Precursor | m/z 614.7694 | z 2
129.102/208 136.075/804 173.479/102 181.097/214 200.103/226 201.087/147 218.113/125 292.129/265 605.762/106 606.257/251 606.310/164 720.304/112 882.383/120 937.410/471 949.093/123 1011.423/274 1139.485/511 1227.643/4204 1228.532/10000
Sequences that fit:
  YQKWM[+15.9949]EEQA (very strong)
Cleavages seen: 5 of 8
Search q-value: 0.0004
Protein: U1 small nuclear ribonucleoprotein C (SNRPC, P09234)
Location: 38-46
Neutral mass: 1227.524 Da
Peak assignments:
| m/z | ion |
|---|---|
| 218.11 | y2 |
| 937.41 | y7 |
| 292.13 | b2 |
| 606.31 | b4 |
| 882.38 | b6 |
| 1011.42 | b7 |
| 1139.49 | b8 |
| 200.10 | y2-H2O |
| 201.09 | y2-NH3 |
| 605.76 | parent-H2O^2+ |
| 606.26 | parent-NH3^2+ |
| 1228.53 | parent |
| 136.08 | imm(Y) |

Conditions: The sample was sourced from Homo sapiens. Sample conditions: run type: fraction series; strain: SK-N-MC expressing HLA-A*02:01; material: cells; health: Ewing sarcoma; treatment: untreated; extract: HLA class I peptides (bb7.2 immunoprecipitation); fraction: 5. No protease digestion was performed before the peptides were measured. MS/MS acquired on Orbitrap Fusion.